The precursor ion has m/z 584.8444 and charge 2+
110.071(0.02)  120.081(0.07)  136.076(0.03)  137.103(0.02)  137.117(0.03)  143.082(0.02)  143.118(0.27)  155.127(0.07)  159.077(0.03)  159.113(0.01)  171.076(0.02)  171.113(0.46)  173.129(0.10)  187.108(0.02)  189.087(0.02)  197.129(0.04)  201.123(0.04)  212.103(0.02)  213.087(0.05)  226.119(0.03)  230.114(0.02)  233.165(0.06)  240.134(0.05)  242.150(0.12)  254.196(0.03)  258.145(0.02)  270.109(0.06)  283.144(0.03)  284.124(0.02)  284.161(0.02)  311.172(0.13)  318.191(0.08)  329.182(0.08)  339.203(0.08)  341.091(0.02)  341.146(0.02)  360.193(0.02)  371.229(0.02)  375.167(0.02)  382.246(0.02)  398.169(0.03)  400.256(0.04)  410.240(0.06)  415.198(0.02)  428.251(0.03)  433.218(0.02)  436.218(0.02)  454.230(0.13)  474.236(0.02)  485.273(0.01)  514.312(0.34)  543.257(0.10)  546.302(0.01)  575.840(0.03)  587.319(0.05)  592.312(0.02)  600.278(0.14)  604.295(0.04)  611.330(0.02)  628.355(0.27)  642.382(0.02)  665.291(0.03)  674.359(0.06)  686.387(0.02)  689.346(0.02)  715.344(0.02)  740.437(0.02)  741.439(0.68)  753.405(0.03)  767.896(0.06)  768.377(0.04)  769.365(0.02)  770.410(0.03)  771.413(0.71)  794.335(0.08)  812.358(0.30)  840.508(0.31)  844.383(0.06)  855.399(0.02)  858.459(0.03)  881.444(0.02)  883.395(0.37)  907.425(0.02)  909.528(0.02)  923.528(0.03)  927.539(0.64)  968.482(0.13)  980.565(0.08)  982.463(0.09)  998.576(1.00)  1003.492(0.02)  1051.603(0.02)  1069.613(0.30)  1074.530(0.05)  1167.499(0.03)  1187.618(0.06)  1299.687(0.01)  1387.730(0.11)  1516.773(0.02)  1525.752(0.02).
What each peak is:
  155.127 y1 +K[Label:13C(6)15N(2)]
  254.196 y2 +V
  514.312 y4 +PY
  628.355 y5 +N
  741.439 y6 +L
  840.508 y7 +V
  927.539 y8 +S
  998.576 y9 +A
  1069.613 y10 +A
  171.113 b2 +VA
  242.150 b3 +A
  329.182 b4 +S
  428.251 b5 +V
  137.117 y1-H2O
  611.330 y5-NH3
  909.528 y8-H2O
  980.565 y9-H2O
  1051.603 y10-H2O
  311.172 b4-H2O
  410.240 b5-H2O
  143.118 a2
  400.256 a5
  575.840 precursor-H2O²⁺
  143.082 internal AA
  159.077 internal AS
  159.113 internal SV-CO
  187.108 internal SV
  212.103 internal NP
  230.114 internal AAS
  240.134 internal ASV-H2O
  258.145 internal ASV
  360.193 internal PYV
  371.229 internal ASVL
  375.167 internal NPY
  474.236 internal NPYV
  136.076 imm Y
Possible peptides:
1. VAASVLNPYVK[Label:13C(6)15N(2)] (prob. 0.99)
Mods: a heavy SILAC label on K11; Error: -0.1 ppm; Matched intensity: 58%; Bonds covered: 9 of 10; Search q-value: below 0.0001; Protein match: ATP synthase peripheral stalk subunit OSCP, mitochondrial (ATP5PO, P48047); Location: 74-84; Protein's organism: Homo sapiens

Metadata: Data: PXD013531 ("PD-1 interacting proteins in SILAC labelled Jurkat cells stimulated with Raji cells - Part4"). The sample under study is from Homo sapiens. The sample: strain: Jurkat T cells with heavy-labelled Raji B cells; material: PD-1-OST affinity-purified complexes from cell lysate; extract: Strep-Tactin affinity purification. enzyme=trypsin. Acquisition instrument: Orbitrap Fusion Lumos. Fragment m/z values are singly charged equivalents where a charge could be assigned, and as recorded otherwise.